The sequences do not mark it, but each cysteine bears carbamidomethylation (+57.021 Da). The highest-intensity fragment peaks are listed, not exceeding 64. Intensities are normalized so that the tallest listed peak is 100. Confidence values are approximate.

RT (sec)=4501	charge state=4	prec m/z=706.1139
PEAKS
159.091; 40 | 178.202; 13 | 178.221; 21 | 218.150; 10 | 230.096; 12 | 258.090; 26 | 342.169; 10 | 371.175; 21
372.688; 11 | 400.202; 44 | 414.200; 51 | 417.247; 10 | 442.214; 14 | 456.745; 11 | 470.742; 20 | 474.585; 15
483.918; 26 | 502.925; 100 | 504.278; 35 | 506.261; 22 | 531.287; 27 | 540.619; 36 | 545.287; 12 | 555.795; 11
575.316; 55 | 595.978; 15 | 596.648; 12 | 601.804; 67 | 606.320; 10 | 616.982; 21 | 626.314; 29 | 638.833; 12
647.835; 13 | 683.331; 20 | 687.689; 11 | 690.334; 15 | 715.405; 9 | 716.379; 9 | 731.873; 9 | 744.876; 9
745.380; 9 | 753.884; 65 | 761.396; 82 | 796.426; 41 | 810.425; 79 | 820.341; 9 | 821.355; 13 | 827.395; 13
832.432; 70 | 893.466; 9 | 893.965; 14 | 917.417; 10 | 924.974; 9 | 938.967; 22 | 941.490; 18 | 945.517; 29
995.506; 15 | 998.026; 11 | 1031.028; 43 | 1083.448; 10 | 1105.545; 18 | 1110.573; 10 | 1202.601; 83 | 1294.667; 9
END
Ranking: {"GRQYQGHLAVTTHGLPCLAWASAQAK": 0.99}
Modifications: only the fixed ones; Share of listed intensity explained: 76%; Bonds covered: 17 of 25; Measured neutral mass: 2820.426 Da; Order taken from the database: G1-G6, T12-H13, A23-Q24, A25-K26
Peak annotations: W immonium at 159.091; y2 at 218.150; int PC-CO at 230.096; int PC at 258.090; int LPC at 371.175; y7-NH3++ at 372.688; b7++ at 414.200; y4 at 417.247; int PCLA at 442.214; b8++ at 470.742; b13+++ at 483.918; b14+++ at 502.925; y5 at 504.278; b9++ at 506.261; b15+++ at 540.619; b10++ at 555.795; y6 at 575.316; y11++ at 601.804; b11++ at 606.320; b17+++ at 626.314; b12-H2O++ at 647.835; b19+++ at 687.689; b6 at 690.334; b14-H2O++ at 744.876; b14-H2O++ isotope at 745.380; b14++ at 753.884; y7 at 761.396; b15++ at 810.425; b7 at 827.395; y8 at 832.432; b17++ at 938.967; y18++ at 941.490; y9 at 945.517; b18++ at 995.506; y19++ at 998.026; b19++ at 1031.028; y10 at 1105.545; b10 at 1110.573; y11 at 1202.601; b12-H2O at 1294.667

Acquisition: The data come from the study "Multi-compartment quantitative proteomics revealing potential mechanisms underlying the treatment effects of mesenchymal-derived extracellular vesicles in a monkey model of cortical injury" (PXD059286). This sample is of Macaca mulatta origin. Conditions of this sample: material: depleted plasma; health: cortical injury of primary motor cortex; time: 14 days after injury (before second infusion). The proteins were cleaved with trypsin. Acquisition details: instrument Orbitrap Fusion Lumos, fragmentation HCD.